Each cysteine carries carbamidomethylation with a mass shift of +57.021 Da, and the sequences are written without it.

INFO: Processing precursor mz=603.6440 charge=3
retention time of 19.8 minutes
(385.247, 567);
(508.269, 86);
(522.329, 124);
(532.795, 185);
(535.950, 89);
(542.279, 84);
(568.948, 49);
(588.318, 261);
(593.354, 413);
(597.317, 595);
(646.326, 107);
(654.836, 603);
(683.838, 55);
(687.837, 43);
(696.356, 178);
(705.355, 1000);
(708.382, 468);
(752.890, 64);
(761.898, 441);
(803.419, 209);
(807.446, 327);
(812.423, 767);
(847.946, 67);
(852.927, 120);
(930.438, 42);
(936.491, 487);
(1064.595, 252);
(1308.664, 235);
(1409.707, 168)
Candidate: NATLTN[+0.9840]EKEVDAHPIR, probability 0.80; NATLTN[+0.9840]EKEVDAHPLR, probability 0.20
What each peak is, assuming the first: 508.269 = y13+++; 532.795 = y9++; 542.279 = b10-H2O++; 588.318 = y10-H2O++; 593.354 = y5; 597.317 = y10++; 646.326 = y11-NH3++; 654.836 = y11++; 696.356 = y12-H2O++; 705.355 = y12++; 708.382 = y6; 752.890 = y13-H2O++; 761.898 = y13++; 803.419 = y14-H2O++; 807.446 = y7; 812.423 = y14++; 847.946 = y15++; 936.491 = y8; 1064.595 = y9; 1308.664 = y11; 1409.707 = y12

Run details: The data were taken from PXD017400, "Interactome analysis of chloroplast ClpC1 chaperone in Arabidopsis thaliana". The sample originates from Arabidopsis thaliana. The sample: material: rosette leaf, StrepTactin affinity eluate. Protease for the digest: trypsin. Acquisition was done on Q Exactive.